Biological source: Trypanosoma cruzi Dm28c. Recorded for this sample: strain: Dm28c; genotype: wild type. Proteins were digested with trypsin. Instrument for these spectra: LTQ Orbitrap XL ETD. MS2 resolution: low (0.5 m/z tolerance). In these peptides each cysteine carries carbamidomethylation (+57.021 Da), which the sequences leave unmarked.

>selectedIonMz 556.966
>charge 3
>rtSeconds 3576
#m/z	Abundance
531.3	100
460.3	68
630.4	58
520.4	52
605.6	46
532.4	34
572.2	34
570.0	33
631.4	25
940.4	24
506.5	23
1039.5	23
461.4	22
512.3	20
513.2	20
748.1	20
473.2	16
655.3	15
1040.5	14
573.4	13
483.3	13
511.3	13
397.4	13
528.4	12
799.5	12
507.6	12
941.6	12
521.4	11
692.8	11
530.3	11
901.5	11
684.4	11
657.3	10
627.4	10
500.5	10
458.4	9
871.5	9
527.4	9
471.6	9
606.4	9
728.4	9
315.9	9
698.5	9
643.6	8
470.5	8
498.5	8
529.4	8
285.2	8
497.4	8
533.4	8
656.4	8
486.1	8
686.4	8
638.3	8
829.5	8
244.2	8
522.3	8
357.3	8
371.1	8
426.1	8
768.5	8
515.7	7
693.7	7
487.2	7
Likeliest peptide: GGAVNQQIGDVVAWVR (near certain, 99%)
Monoisotopic mass: 1667.8744 Da
Bonds covered: 10 of 15
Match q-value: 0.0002
Precursor neutral mass: 1667.876 Da
Order not fixed by the main ion series: G1-V4, N5-Q6, G9-D10
Labelled peaks: {"285.2": "b4", "315.9": "y5(2+)", "371.1": "a5", "460.3": "y3", "461.4": "y3 isotope", "511.3": "b11-H2O(2+)", "520.4": "b11(2+)", "531.3": "y4", "532.4": "y4 isotope", "570.0": "b12(2+)", "572.2": "y10(2+)", "605.6": "b13(2+)", "630.4": "y5", "631.4": "y5 isotope", "638.3": "b7-NH3", "655.3": "b7", "656.4": "b7 isotope", "692.8": "y12(2+)", "698.5": "b14(2+)", "748.1": "b15(2+)", "768.5": "b8", "901.5": "y8", "940.4": "b10", "941.6": "b10 isotope", "1039.5": "b11", "1040.5": "b11 isotope"}